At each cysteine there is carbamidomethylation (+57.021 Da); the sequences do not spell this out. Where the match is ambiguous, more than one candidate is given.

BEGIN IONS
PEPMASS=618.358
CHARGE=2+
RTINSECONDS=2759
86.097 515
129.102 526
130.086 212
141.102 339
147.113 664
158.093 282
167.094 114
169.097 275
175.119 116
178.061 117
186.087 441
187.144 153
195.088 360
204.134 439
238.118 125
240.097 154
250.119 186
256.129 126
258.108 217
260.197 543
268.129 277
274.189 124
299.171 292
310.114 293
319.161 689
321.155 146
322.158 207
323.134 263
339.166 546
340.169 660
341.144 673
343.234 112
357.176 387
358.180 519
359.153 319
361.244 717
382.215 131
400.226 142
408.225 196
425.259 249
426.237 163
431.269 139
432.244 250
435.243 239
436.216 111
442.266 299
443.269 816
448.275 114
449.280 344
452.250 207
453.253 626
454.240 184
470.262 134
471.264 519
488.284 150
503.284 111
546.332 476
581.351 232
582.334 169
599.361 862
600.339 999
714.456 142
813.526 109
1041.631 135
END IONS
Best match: GHDIVLIGNGLK
Probability: 0.99
Modifications: none | Chemical formula: C55H94N16O16 | Calculated monoisotopic mass: 1234.7034 Da | Cleavages seen: 7 of 11 | Protein match: Terribly reduced optic lobes, isoform BD (trol, A0ACD4DAU3) | Observed mass: 1234.701 Da
Fragment annotation: 86.097 imm L/I, 129.102 y1-H2O, 130.086 y1-NH3, 147.113 y1, 167.094 a2, 195.088 b2, 260.197 y2, 310.114 b3, 488.284 y5, 714.456 y7, 813.526 y8, 1041.631 y10

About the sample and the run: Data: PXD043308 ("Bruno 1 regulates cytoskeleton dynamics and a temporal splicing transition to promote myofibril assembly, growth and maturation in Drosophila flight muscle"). The analysed material came from Drosophila melanogaster. Recorded for this sample: material: flight muscle. Proteins were subjected to digestion with trypsin. Fragmentation: HCD; instrument: Q Exactive HF.